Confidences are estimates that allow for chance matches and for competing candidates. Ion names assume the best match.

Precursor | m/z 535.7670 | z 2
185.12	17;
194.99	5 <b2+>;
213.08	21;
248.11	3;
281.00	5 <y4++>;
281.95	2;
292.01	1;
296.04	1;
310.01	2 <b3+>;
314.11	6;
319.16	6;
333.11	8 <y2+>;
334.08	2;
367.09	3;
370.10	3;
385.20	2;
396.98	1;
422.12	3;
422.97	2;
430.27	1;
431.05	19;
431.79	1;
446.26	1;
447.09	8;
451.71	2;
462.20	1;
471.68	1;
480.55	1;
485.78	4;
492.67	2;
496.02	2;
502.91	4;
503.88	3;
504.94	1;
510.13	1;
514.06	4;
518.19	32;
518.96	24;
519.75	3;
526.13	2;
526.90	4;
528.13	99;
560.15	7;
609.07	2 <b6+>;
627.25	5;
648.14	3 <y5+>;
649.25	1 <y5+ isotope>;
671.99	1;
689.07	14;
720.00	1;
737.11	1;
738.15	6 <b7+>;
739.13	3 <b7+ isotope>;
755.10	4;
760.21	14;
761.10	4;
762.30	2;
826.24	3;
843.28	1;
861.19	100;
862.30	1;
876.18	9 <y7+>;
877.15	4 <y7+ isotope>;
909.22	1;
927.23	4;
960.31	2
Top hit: GHDISVEWK, highly likely, 90%
PTMs: none
Chemical formula: C48H71N13O15
Error: +0.2 ppm
Cleavages seen: 6 of 8
Observed mass: 1069.519 Da
Order not shown by the fragments: G1-H2, W8-K9

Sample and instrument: Enzymatic digestion was performed using trypsin. Fragmentation: CID. Fragment masses are of low resolution, good to about 0.5 m/z.